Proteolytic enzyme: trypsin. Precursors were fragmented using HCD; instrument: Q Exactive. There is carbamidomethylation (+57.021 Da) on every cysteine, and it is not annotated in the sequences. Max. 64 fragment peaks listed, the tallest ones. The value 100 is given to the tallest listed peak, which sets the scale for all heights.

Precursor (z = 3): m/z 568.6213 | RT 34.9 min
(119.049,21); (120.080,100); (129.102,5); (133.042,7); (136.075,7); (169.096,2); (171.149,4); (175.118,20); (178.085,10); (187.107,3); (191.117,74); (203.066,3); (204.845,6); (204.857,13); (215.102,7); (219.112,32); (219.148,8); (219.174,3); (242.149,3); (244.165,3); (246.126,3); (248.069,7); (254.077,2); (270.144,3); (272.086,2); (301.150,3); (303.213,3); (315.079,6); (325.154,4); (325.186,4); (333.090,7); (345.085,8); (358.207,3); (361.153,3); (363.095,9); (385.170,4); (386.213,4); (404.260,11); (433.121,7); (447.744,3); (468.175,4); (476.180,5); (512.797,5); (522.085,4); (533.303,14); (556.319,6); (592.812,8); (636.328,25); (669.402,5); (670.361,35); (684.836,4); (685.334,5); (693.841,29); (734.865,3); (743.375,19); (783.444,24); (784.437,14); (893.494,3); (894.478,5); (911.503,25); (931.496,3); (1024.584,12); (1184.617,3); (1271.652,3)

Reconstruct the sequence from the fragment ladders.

The precursor ion (m/z 568.6213, charge 3+) has a neutral mass of 1702.842 Da.

y series, reading in from the C-terminus, initial value water plus a proton (19.018):
y1 175.118: +156.100 = R
y2 303.213: +128.095 = K
y3 404.260: +101.047 = T
y4 533.303: +129.043 = E
y5 670.361: +137.058 = H
y6 783.444: +113.083 = L/I
y7 911.503: +128.059 = Q
y8 1024.584: +113.081 = L/I
y9 1184.617: +160.033 = C(+57.02)
y10 1271.652: +87.035 = S
Step from the last y ion to MH+: 432.20 = a gap of unknown composition

Partial sequence: [432.20]SCLQLHETKR. Each L may be isoleucine.

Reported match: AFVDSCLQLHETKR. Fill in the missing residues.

432.20: AFVD, 432.201 by calculation
Peptide mass: 1702.846 Da (calculated).

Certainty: near certain
Peak assignments:
175.118,y1
303.213,y2
404.260,y3
533.303,y4
670.361,y5
783.444,y6
911.503,y7
1024.584,y8
512.797,y8++
1184.617,y9
592.812,y9++
1271.652,y10
636.328,y10++
693.841,y11++
743.375,y12++
219.112,b2
893.494,y7-H2O
894.478,y7-NH3
447.744,y7-NH3++
684.836,y11-H2O++
685.334,y11-NH3++
734.865,y12-NH3++
191.117,a2
187.107,int VD-CO
203.066,int DS
215.102,int VD
242.149,int LQ
248.069,int SC
345.085,int DSC-H2O
361.153,int SCL
363.095,int DSC
476.180,int DSCL
120.080,imm(F)
133.042,imm(C(cam))